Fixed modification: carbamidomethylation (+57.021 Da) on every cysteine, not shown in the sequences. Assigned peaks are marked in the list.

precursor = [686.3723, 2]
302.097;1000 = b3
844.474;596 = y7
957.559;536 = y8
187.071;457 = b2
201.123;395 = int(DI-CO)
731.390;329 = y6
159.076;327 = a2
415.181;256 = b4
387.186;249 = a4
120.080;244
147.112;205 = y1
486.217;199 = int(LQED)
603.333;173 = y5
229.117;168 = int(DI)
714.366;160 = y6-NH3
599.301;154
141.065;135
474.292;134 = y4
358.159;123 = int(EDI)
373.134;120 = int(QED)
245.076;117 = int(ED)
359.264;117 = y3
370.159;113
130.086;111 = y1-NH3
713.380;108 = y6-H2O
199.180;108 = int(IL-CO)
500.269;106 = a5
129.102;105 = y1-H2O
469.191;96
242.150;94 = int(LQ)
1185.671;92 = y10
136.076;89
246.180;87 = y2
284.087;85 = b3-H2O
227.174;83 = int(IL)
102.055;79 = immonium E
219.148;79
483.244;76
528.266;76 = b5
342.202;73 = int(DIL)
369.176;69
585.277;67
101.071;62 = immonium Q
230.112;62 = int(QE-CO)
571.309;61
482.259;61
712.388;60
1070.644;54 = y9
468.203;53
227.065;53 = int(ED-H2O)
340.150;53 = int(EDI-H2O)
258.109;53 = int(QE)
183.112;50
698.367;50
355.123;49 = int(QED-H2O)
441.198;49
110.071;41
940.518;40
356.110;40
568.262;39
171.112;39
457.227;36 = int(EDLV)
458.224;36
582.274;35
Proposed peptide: GEDILLQEDLVK
Probability correct: 99%
Chemical formula: C60H102N14O22 | Calculated mass: 1370.7293 Da | Precursor error: +0.5 ppm | Intensity explained: 80% | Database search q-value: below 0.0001 | Source protein: Glycogen [starch] synthase (MEDL_19582, A0A8S3RBC4) | Residues: 387-398 | Precursor neutral mass: 1370.730 Da

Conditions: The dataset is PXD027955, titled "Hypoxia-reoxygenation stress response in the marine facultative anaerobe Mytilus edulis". This sample is of Mytilus edulis origin. The sample: material: digestive gland mitochondria; extract: phosphoprotein enrichment; treatment: hypoxia-reoxygenation (10 min anoxia, 15 min reoxygenation). Digestion enzyme: trypsin. Measurements were performed with Q Exactive as the instrument.